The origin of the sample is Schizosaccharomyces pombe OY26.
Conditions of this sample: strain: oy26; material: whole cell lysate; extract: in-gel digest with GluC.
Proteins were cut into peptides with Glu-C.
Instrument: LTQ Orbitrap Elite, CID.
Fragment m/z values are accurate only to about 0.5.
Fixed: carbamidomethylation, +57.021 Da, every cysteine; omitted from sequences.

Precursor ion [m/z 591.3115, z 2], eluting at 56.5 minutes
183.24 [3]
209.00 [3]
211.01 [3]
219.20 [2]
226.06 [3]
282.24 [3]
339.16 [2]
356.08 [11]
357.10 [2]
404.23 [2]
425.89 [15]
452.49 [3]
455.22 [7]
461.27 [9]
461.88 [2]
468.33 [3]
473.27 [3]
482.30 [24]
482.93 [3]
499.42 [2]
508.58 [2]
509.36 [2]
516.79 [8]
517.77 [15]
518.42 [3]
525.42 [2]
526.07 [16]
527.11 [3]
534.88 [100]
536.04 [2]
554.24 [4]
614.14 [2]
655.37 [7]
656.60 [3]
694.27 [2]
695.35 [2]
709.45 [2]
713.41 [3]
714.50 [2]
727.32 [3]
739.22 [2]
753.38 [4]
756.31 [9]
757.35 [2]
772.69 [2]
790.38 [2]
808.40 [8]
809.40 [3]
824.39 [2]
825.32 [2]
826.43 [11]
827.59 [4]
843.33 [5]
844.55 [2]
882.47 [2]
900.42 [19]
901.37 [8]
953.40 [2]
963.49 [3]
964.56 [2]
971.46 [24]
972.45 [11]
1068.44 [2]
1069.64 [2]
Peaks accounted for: y2 +AE = 219.20, y3 +H = 356.08, y4 +V = 455.22, y5 +V = 554.24, y6 +T = 655.37, y7 +T = 756.31, y8 +S = 843.33, y9 +G = 900.42, y10 +A = 971.46, y11^2 +P = 534.88, b2 +LP = 211.01, b3 +A = 282.24, b4 +G = 339.16, b8 = 727.32, b9 +V = 826.43, b10 +H = 963.49, b10^2 = 482.30, b11^2 +A = 517.77, y10-H2O = 953.40, b9-H2O = 808.40, a2 = 183.24, y3 iso1 = 357.10, y7 iso1 = 757.35, b9-H2O iso1 = 809.40, b9 iso1 = 827.59, y9 iso1 = 901.37, b10 iso1 = 964.56, y10 iso1 = 972.45
Potential peptides:
1) LPAGSTTVVHAE, probability 0.99
PTMs: none
Chemical formula: C51H84N14O18
Protein's organism: Schizosaccharomyces pombe
Neutral mass: 1180.608 Da